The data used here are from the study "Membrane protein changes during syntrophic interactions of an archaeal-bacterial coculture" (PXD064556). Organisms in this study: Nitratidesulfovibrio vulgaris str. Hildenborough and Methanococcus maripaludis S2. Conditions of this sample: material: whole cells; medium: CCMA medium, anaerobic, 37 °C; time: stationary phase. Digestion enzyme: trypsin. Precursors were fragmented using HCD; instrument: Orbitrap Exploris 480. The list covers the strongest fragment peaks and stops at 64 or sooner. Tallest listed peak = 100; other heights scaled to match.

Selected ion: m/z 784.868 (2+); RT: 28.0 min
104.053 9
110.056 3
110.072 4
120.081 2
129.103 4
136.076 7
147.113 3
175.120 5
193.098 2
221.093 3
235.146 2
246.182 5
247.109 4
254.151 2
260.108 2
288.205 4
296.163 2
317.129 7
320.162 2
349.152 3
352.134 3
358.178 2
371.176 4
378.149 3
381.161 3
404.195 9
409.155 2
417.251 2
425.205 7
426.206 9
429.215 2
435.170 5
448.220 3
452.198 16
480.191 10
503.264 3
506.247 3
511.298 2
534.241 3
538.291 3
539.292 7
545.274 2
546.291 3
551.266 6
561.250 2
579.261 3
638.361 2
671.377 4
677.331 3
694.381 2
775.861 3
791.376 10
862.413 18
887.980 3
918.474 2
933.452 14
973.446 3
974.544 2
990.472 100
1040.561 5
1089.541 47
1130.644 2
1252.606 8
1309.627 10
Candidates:
* AGMGYVGAANMEELR, probability 99%
Theoretical neutral mass: 1567.7123 Da
Intensity explained: 71%
Bonds covered: 12 of 14
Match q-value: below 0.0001
Source protein: Inosine-5'-monophosphate dehydrogenase (guaB, Q72D85)
Organism: Nitratidesulfovibrio vulgaris
Measured neutral mass: 1567.721 Da
Residues the ladder does not order: A1-M3
Fragment assignments: immonium M 104.053, immonium Y 136.076, y1 175.120, int(GY-CO) 193.098, int(GY) 221.093, b3 260.108, y2 288.205, b4 317.129, int(GYV) 320.162, int(MGY) 352.134, int(GMGY) 409.155, y3 417.251, a5 452.198, b5 480.191, y10^2 545.274, y4 546.291, a6 551.266, b6-H2O 561.250, b6 579.261, y5 677.331, precursor-H2O^2 775.861, y6 791.376, y7 862.413, y8 933.452, y9-NH3 973.446, y9 990.472, y10 1089.541, y11 1252.606, y12 1309.627